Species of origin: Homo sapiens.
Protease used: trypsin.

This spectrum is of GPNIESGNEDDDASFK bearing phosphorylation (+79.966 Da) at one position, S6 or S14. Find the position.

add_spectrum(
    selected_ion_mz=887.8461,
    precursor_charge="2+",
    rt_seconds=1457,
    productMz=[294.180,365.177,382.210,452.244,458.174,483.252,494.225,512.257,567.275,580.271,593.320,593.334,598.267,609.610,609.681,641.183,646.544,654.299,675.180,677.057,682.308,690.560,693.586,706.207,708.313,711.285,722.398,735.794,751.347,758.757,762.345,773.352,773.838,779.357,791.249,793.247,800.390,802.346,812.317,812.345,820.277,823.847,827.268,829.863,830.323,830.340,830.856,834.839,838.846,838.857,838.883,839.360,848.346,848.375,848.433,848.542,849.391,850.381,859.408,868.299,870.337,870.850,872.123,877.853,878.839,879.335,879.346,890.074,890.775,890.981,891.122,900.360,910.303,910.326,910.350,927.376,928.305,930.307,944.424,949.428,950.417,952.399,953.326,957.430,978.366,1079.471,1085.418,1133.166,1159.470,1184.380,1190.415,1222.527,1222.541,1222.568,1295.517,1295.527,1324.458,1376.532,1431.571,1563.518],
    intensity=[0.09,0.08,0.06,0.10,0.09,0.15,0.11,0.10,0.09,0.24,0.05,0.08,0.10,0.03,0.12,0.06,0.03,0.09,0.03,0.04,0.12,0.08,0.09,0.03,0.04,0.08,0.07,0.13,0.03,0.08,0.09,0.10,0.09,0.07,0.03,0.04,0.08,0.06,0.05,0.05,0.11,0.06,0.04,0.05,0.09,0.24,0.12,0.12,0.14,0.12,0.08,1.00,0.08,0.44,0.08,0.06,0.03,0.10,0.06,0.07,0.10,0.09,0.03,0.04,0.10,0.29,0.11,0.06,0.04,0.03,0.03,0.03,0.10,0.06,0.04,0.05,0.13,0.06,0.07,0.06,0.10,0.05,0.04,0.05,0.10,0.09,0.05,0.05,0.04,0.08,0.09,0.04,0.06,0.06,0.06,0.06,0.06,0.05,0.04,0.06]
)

Localization to S6 is in line with y4 at 452.244, y6 at 682.308 and b9 at 978.366; localization to S14 is not. Site = S6; peptide = GPNIES(+79.97)GNEDDDASFK.

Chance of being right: 0.99
Peak labels: 294.180 is y2, 365.177 is b4-NH3, 382.210 is b4, 452.244 is y4, 494.225 is b5-NH3, 567.275 is y5, 580.271 is b6-H3PO4, 682.308 is y6, 751.347 is b8-H3PO4, 838.857 is parent-H3PO4^2, 878.839 is parent-H2O^2, 879.335 is parent-NH3^2, 879.346 is parent-H2O^2 13C, 978.366 is b9, 1190.415 is b11-H2O, 1295.517 is y12-H3PO4